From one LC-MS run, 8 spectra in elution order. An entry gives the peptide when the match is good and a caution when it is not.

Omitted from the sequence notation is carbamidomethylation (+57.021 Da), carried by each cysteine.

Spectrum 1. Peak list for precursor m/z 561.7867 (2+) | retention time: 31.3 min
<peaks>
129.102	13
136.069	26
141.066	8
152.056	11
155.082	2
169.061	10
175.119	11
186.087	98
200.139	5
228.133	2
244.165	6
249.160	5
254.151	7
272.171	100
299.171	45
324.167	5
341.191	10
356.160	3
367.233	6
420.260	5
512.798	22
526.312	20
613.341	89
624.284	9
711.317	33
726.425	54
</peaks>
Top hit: no reliable match
Precursor neutral mass: 1121.559 Da

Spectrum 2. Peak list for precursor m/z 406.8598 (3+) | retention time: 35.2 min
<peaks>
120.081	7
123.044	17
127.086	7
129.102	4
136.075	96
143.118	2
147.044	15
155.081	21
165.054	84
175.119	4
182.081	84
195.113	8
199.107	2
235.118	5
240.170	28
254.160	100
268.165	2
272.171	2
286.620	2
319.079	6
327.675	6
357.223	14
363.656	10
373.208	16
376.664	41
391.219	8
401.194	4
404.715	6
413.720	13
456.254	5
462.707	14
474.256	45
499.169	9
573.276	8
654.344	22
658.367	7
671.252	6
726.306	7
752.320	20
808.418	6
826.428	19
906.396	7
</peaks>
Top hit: no reliable match
Precursor neutral mass: 1217.558 Da

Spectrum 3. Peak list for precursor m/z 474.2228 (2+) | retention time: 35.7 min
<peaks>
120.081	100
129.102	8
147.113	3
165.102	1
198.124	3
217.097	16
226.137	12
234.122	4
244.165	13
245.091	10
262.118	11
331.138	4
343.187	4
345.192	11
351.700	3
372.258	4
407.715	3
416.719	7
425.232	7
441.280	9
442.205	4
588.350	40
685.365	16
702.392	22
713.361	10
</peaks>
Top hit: FNFS(+79.97)KPK [95%]
Protein match: Neuroblast differentiation-associated protein AHNAK (AHNAK, Q09666)
Location: 5717-5723
Precursor neutral mass: 946.431 Da
Assignments: 120.081 -> imm. F, 129.102 -> y1-H2O, 147.113 -> y1, 234.122 -> a2, 244.165 -> y2, 245.091 -> b2-NH3, 262.118 -> b2, 351.700 -> y6-H3PO4^2+, 372.258 -> y3, 425.232 -> precursor-H3PO4^2+, 441.280 -> y4-H3PO4, 588.350 -> y5-H3PO4, 702.392 -> y6-H3PO4

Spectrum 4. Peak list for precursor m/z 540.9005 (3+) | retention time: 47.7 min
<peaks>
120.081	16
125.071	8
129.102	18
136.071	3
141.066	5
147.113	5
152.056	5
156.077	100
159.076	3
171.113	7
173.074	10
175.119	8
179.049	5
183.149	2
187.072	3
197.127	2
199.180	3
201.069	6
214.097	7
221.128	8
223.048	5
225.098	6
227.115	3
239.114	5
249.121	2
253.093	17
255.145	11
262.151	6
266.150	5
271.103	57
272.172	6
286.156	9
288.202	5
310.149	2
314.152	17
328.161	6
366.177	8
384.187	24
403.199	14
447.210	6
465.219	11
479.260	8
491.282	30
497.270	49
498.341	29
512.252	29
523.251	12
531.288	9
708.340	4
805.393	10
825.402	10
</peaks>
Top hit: VAGS(+79.97)AGMAALT(+79.97)QDIR [35%]
Precursor neutral mass: 1619.680 Da
Assignments: 171.113 -> b2, 175.119 -> y1, 266.150 -> y4^2+, 288.202 -> y2, 531.288 -> y4

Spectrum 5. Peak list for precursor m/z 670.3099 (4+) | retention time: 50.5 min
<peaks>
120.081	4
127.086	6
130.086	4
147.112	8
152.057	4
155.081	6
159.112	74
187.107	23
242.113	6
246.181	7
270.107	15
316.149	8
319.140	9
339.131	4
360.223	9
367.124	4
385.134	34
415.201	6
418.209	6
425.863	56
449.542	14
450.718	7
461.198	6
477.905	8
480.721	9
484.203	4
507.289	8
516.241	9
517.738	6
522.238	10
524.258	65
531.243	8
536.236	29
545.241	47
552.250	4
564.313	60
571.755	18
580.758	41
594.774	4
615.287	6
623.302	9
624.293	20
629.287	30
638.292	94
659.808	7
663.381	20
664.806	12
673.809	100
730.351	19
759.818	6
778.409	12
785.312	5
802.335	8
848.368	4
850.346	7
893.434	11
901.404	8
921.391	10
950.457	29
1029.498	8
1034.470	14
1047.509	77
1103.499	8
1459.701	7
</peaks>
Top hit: unknown
Precursor neutral mass: 2677.210 Da

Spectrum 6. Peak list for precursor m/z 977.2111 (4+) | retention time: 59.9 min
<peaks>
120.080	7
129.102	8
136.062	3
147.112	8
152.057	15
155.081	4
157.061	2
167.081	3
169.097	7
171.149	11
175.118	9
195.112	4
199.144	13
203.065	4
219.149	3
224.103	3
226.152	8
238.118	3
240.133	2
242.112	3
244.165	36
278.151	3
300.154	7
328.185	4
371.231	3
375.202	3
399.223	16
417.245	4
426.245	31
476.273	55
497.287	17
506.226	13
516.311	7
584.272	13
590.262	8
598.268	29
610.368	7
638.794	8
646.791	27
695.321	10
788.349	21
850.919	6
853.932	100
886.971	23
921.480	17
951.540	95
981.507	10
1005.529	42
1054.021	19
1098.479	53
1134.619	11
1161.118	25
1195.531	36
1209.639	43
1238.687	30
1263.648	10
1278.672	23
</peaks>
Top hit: SDNSDIRPS(+79.97)GSPPPPTLPAS(+79.97)PSNHVSSLPPFIAPPGR [40%]; or SDNSDIRPSGS(+79.97)PPPPTLPAS(+79.97)PSNHVSSLPPFIAPPGR [35%]; or SDNS(+79.97)DIRPSGSPPPPTLPAS(+79.97)PSNHVSSLPPFIAPPGR [10%]
Protein match: Histone-lysine N-methyltransferase 2C (KMT2C, Q8NEZ4)
Location: 2927-2963
Precursor neutral mass: 3904.815 Da
Assignments for the leading candidate: 120.080 -> imm. F, 155.081 -> internal-PG, 169.097 -> internal-PA, 175.118 -> y1, 195.112 -> internal-PP, 203.065 -> b2, 224.103 -> internal-GSP-H2O, 242.112 -> internal-GSP, 426.245 -> y4, 476.273 -> y9^2+, 497.287 -> y5, 506.226 -> b10-H3PO4^2+, 598.268 -> b12-H3PO4^2+, 610.368 -> y6, 646.791 -> b13-H3PO4^2+, 695.321 -> b14-H3PO4^2+, 788.349 -> b7, 850.919 -> b17-H3PO4^2+, 886.971 -> y17^2+, 921.480 -> y18-H3PO4^2+, 951.540 -> y9, 1005.529 -> y20-H3PO4^2+, 1098.479 -> b11-H3PO4, 1134.619 -> y11-NH3, 1161.118 -> y23-H3PO4^2+, 1195.531 -> b12-H3PO4, 1209.639 -> y24-H3PO4^2+, 1238.687 -> y12

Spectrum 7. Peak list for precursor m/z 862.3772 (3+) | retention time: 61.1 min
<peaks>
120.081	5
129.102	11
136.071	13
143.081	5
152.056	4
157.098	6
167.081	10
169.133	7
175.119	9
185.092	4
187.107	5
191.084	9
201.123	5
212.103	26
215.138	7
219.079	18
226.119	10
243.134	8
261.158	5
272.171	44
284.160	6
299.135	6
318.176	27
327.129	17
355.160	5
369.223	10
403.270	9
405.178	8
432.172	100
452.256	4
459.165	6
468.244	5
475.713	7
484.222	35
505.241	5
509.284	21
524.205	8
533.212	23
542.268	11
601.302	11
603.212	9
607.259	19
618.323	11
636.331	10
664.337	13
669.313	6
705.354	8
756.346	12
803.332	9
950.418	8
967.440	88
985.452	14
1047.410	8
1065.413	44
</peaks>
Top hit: SMVSPVPS(+79.97)PTGTISVPNSCPAS(+79.97)PR [55%]; or SMVSPVPSPTGTIS(+79.97)VPNSCPAS(+79.97)PR [15%]; or SMVSPVPSPTGT(+79.97)ISVPNSCPAS(+79.97)PR [10%]; or SMVSPVPSPT(+79.97)GTISVPNSCPAS(+79.97)PR [5%]
Protein match: Forkhead box protein K1 (FOXK1, P85037)
Location: 236-259
Precursor neutral mass: 2584.110 Da
Assignments for the leading candidate: 157.098 -> internal-SP-CO, 167.081 -> internal-SP-H2O, 175.119 -> y1, 185.092 -> internal-SP, 187.107 -> internal-VS, 191.084 -> a2, 201.123 -> internal-IS, 212.103 -> internal-PN, 215.138 -> internal-TI, 219.079 -> b2, 272.171 -> y2, 284.160 -> internal-VSP, 299.135 -> internal-PNS, 405.178 -> b4, 459.165 -> internal-PNSC, 484.222 -> b5-H2O, 509.284 -> y5-H3PO4, 524.205 -> y9-H2O^2+, 533.212 -> y9^2+, 601.302 -> b6, 607.259 -> y5, 669.313 -> y6-H3PO4, 756.346 -> y7-H3PO4, 967.440 -> y9-H3PO4, 1047.410 -> y9-H2O, 1065.413 -> y9

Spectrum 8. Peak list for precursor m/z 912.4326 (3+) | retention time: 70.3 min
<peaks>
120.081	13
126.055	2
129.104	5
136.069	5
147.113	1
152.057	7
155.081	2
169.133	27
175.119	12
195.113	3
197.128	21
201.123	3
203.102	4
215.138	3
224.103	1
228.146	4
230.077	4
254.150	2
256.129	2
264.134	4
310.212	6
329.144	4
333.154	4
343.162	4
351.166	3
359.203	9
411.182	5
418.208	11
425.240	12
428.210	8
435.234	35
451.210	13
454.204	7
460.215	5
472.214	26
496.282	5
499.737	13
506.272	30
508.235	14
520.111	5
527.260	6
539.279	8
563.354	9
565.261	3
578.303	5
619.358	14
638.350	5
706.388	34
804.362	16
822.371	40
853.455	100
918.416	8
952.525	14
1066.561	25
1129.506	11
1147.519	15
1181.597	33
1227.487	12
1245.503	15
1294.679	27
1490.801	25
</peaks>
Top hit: unassigned
Precursor neutral mass: 2734.276 Da

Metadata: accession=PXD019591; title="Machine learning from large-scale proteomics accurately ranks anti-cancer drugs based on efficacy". Species: Homo sapiens. Digestion: trypsin. Instrument | Q Exactive Plus.